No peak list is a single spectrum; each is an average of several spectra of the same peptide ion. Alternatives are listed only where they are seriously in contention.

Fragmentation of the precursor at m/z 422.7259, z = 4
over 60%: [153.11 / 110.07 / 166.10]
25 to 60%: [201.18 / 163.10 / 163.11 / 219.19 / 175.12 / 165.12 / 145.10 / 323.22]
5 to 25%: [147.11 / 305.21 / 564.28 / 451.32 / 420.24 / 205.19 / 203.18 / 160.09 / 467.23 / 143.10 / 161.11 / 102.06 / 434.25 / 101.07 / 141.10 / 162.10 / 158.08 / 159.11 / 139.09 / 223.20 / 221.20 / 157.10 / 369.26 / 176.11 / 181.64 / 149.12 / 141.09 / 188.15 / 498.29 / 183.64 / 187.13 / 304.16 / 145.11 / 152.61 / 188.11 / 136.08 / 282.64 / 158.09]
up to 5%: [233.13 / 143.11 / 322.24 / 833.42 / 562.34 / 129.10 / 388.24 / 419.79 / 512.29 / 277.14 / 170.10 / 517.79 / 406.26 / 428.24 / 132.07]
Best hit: [iTRAQ8plex]-EQHRPATPYER
Estimated confidence: very high, 99%
Elemental formula: C66[13C]7H114N23[15N]O22 | Calculated monoisotopic mass: 1686.8745 Da | Intensity explained: 22% | Species: Escherichia coli
Fragment matches: 175.12 y1 | 304.16 y2 | 467.23 y3 | 564.28 y4 | 282.64 y4^2 | 833.42 y7 | 434.25 b1 | 428.24 b4^2 | 512.29 b6^2 | 158.09 y1-NH3 | 406.26 a1 | 101.07 immonium Q | 102.06 immonium E | 110.07 immonium H | 136.08 immonium Y | 305.21 whole tag

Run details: The biological source of the sample is Escherichia coli. Fragmented by HCD.